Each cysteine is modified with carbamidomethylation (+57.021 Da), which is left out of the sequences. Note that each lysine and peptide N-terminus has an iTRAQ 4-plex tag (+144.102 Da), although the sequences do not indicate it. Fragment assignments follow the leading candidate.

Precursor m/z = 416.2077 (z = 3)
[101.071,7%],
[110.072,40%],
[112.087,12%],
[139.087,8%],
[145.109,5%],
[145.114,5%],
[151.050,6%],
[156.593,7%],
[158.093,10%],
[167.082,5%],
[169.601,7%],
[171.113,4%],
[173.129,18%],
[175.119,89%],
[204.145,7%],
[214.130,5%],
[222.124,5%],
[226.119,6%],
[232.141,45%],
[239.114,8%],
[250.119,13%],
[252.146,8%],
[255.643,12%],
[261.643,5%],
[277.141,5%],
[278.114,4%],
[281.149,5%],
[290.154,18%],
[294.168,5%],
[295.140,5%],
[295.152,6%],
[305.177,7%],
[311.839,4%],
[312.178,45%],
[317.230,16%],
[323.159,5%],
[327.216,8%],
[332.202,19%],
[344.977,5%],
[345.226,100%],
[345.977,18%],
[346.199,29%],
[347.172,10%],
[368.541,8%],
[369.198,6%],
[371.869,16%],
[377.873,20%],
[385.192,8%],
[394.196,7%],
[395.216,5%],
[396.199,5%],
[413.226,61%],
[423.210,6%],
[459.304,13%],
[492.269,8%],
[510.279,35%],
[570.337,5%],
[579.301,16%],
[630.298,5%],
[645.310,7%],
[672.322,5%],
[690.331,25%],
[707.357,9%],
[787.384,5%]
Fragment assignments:
  175.119 y1+ +R
  312.178 y2+ +H
  156.593 y2++
  413.226 y3+ +T
  510.279 y4+ +P
  255.643 y4++
  232.141 b1+ +S
  345.226 b2+ +L
  570.337 b4+ +PQ
  158.093 y1-NH3+
  294.168 y2-H2O+
  295.152 y2-NH3+
  395.216 y3-H2O+
  396.199 y3-NH3+
  492.269 y4-H2O+
  579.301 y5-H3PO4+
  290.154 y5-H3PO4++
  707.357 y6-H3PO4+
  327.216 b2-H2O+
  204.145 a1+
  317.230 a2+
  226.119 PQ internal
  239.114 TH internal
  101.071 imm(Q)
  110.072 imm(H)
  112.087 imm(R-NH3)
  145.109 intact tag
ID: SLPQS[Phospho]PTHR
Certainty: 99%
Alternatives: none
PTMs: phosphorylation on S5 | Monoisotopic mass: 1245.5989 Da | Bonds covered: 7 of 8 | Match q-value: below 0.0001 | From protein: Caskin-1 (Caskin1, Q6P9K8) | Protein positions: 824-832 | Organism: Mus musculus | Precursor neutral mass: 1245.601 Da | Order taken from the database: P3-Q4

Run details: The sample comes from Mus musculus. Proteins were subjected to digestion with trypsin. Tandem mass spectra were obtained on Q Exactive.